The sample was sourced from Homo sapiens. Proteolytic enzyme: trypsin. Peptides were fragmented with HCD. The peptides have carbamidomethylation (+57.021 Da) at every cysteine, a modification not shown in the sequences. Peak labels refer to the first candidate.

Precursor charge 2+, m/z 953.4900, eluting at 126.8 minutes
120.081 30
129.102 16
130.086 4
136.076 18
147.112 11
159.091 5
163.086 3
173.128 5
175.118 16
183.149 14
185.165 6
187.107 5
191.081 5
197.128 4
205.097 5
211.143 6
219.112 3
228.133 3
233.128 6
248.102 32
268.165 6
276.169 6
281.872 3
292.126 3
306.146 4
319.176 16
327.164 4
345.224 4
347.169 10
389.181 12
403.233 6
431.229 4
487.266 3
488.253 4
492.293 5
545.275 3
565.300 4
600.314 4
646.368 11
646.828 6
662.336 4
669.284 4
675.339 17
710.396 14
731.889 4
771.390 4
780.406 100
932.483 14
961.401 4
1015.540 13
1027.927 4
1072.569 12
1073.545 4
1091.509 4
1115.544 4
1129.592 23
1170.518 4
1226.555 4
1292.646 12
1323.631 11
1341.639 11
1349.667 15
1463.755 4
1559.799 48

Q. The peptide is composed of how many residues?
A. It has 18 residues.

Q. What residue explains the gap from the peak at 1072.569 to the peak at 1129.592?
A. Observed difference: 57.023. Matching residue: glycine (G). Residue mass: 57.021.

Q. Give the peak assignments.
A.
175.12  y1 +R
345.22  y3 +AV
492.29  y4 +F
710.40  y6 +AF
1015.54  y9 +PHA
1072.57  y10 +G
1129.59  y11 +G
565.30  y11(2+)
1292.65  y12 +Y
646.83  y12(2+)
1349.67  y13 +G
675.34  y13(2+)
731.89  y14(2+) +L
1559.80  y15 +P
780.41  y15(2+)
191.08  b1 +[Carbamyl]-F
248.10  b2 +G
347.17  b3 +V
163.09  a1
319.18  a3
183.15  internal PL-CO
197.13  internal VP
211.14  internal PL
219.11  internal AF
268.17  internal PLG
431.23  internal PLGY
120.08  imm F
136.08  imm Y

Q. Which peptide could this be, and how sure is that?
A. [Carbamyl]-FGVPLGYGGPHAAFFAVR, probability 99%

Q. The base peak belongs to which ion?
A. m/z 780.406 is due to y15(2+), that is, the last 15 residues (PLGYGGPHAAFFAVR), charge 2+.

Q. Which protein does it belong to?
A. Glycine dehydrogenase (decarboxylating), mitochondrial (GLDC, P23378), residues 320 to 337.